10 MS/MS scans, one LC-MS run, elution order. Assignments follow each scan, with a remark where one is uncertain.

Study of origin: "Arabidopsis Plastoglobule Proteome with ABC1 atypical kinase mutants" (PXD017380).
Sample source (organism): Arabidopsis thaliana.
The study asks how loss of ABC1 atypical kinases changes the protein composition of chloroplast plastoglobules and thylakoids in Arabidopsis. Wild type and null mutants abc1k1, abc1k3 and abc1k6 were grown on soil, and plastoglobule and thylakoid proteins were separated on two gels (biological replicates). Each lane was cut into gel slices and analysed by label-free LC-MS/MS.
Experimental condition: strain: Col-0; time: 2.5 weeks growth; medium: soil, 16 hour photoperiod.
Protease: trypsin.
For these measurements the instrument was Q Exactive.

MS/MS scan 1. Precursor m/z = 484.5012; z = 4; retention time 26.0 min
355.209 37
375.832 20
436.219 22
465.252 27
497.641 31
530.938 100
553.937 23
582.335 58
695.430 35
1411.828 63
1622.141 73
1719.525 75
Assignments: y3+ (355.209) | y5+ (582.335) | y6+ (695.430)
Leading candidate: M(ox)QAMTKPTYTAIVQHAK, probability 30%; or MQAM(ox)TKPTYTAIVQHAK, probability 30%
Precursor neutral mass: 1933.976 Da

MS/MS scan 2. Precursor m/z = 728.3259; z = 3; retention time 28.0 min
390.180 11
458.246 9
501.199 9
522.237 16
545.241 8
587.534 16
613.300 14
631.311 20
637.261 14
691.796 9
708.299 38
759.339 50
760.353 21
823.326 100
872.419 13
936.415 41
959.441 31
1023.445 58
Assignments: y4+ (522.237) | y5+ (637.261) | y6+ (708.299) | y7+ (823.326) | y8+ (936.415) | y9+ (1023.445) | b5+ (631.311) | b6+ (760.353) | y9-CH4SO+ (959.441) | b4-NH3+ (501.199) | b5-H2O+ (613.300)
Leading candidate: IQEM(ox)LESQNASIDADM(ox)NNK, probability 90%
Precursor error: +1.9 ppm
Precursor neutral mass: 2181.956 Da

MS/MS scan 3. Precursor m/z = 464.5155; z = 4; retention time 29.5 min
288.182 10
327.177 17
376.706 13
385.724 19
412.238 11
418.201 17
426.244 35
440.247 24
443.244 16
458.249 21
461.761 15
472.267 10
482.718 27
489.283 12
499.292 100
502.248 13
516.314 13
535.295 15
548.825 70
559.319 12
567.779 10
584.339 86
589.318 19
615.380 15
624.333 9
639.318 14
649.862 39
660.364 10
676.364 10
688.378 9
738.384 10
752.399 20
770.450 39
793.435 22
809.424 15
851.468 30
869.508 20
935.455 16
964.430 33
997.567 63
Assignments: y6+ (770.450) | y6++ (385.724) | y7+ (869.508) | y9+ (997.567) | y9++ (499.292) | y10++ (548.825) | y11++ (584.339) | y12++ (649.862) | y15++ (793.435) | b7+ (688.378)
Leading candidate: VAVSSLMAVGAVHHHLVK, probability 90%
Precursor error: +1.7 ppm
Precursor neutral mass: 1854.033 Da

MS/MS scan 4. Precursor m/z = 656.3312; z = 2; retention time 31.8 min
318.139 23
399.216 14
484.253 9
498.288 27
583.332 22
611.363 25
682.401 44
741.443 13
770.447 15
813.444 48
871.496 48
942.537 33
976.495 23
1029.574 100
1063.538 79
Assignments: y3+ (399.216) | y4+ (498.288) | y5+ (611.363) | y6+ (682.401) | y7+ (813.444) | y8+ (976.495) | y9+ (1063.538)
Leading candidate: FTSYMALVHSR, probability 99%
Precursor error: +2.8 ppm
Precursor neutral mass: 1310.648 Da

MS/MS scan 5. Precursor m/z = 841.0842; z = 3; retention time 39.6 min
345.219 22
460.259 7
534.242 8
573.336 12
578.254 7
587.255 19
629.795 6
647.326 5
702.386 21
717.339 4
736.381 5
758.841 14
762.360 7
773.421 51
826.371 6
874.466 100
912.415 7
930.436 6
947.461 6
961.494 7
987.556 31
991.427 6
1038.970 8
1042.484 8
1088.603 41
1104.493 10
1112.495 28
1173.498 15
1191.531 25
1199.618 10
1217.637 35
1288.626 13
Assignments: y3+ (345.219) | y4+ (460.259) | y5+ (573.336) | y6+ (702.386) | y7+ (773.421) | y8+ (874.466) | y9+ (987.556) | y10+ (1088.603) | y11+ (1217.637) | b8+ (930.436) | b10+ (1104.493) | b11+ (1191.531) | b13++ (717.339) | y11-H2O+ (1199.618) | b7-NH3+ (826.371) | b8-H2O+ (912.415) | b11-H2O+ (1173.498) | b11-H2O++ (587.255) | b14-H2O++ (758.841)
Leading candidate: LEDNDKQSSSSIETLTAEIDGLR, probability 99%
Precursor error: +4.6 ppm
Precursor neutral mass: 2520.231 Da

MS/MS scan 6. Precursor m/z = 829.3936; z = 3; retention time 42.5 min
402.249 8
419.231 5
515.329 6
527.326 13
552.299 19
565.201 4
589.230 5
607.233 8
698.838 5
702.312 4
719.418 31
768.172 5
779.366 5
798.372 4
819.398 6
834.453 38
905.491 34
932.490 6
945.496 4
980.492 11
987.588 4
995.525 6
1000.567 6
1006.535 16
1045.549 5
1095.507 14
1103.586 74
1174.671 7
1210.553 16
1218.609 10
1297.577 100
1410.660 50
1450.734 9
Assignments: y4+ (402.249) | y5+ (515.329) | y7+ (719.418) | y8+ (834.453) | y9+ (905.491) | y10+ (1006.535) | y11+ (1103.586) | y11++ (552.299) | y12+ (1218.609) | b5+ (607.233) | b7+ (819.398) | b5-H2O+ (589.230) | b6-H2O+ (702.312)
Leading candidate: TDFQDIVM(ox)ASGSDPTADGFIGGIR, probability 90%
Precursor error: +6.4 ppm
Precursor neutral mass: 2485.159 Da
Likely also present: VFISDDFDGELFPR (2+), giving y8+ (980.492) | y9+ (1095.507) | y11+ (1297.577) | y12+ (1410.660)

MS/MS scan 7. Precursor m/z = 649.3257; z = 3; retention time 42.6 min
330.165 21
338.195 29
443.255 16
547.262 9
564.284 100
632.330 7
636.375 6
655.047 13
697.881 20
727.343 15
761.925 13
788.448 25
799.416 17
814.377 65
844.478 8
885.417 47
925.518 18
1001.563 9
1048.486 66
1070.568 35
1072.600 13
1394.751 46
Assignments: y4+ (564.284) | y5+ (727.343) | y6+ (814.377) | y7+ (885.417) | y8+ (1048.486) | b3+ (330.165) | b4+ (443.255) | b7+ (799.416) | y4-NH3+ (547.262)
Leading candidate: LTDLLQDVYASYPEYR, probability 99%
Precursor error: +4.3 ppm
Precursor neutral mass: 1944.955 Da

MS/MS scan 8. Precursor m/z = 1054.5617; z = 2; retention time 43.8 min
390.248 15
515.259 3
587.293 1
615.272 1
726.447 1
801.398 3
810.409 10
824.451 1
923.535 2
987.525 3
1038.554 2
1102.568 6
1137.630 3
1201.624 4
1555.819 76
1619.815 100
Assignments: y5+ (515.259) | y9+ (987.525) | y10+ (1102.568) | y11+ (1201.624) | y15+ (1619.815) | y15++ (810.409) | y9-CH4SO+ (923.535) | y10-CH4SO+ (1038.554) | y11-CH4SO+ (1137.630) | y15-CH4SO+ (1555.819) | y15-H2O++ (801.398)
Leading candidate: LYLVPGTYVDVM(ox)LLGGPER, probability 90%
Precursor error: +3.1 ppm
Precursor neutral mass: 2107.109 Da

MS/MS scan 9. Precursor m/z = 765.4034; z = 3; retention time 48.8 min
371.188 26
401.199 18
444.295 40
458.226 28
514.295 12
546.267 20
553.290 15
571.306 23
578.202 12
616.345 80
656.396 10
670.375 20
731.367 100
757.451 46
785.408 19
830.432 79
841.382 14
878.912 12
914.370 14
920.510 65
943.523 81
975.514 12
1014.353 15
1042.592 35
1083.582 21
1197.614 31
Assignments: y6+ (656.396) | y7+ (757.451) | y8+ (920.510) | y9+ (1083.582) | y10+ (1197.614) | b4+ (458.226) | b5+ (571.306) | b6+ (670.375) | b7+ (785.408) | b5-H2O+ (553.290)
Leading candidate: SLQELVDLAQNYYTEVAIPK, probability 90%
Precursor error: +1.8 ppm
Precursor neutral mass: 2293.188 Da

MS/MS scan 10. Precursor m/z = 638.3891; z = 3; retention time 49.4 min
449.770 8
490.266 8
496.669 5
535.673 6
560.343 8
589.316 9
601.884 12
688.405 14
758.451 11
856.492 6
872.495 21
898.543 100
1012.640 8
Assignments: y4+ (490.266) | y6+ (688.405) | y8+ (898.543)
Leading candidate: VFLSILQTIPLVVVESR, probability 90%
Precursor error: +3.0 ppm
Precursor neutral mass: 1912.145 Da